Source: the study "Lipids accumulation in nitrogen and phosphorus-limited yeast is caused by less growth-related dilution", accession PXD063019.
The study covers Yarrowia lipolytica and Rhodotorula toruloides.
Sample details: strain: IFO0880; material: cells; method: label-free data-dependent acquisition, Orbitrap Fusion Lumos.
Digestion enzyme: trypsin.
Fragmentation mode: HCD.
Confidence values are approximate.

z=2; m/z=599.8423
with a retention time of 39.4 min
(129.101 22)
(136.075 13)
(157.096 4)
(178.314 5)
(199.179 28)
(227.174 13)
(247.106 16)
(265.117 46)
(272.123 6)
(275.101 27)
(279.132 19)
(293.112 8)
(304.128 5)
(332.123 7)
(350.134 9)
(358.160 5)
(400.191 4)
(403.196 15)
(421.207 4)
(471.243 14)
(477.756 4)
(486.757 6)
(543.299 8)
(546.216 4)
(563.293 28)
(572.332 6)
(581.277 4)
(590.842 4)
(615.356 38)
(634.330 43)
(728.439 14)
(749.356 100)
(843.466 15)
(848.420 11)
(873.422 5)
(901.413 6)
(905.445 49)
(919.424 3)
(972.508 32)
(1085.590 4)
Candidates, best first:
#1 LLEDLPGRGTK: very strong
Formula: C52H91N15O17
Matched intensity: 31%
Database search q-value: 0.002
Precursor neutral mass: 1197.670 Da
Peak labels:
129.101,y1-H2O
199.179,a2
227.174,b2
358.160,internal LED
471.243,b4
477.756,y9-H2O++
486.757,y9++
543.299,y10++
615.356,y6
728.439,y7
843.466,y8
972.508,y9
1085.590,y10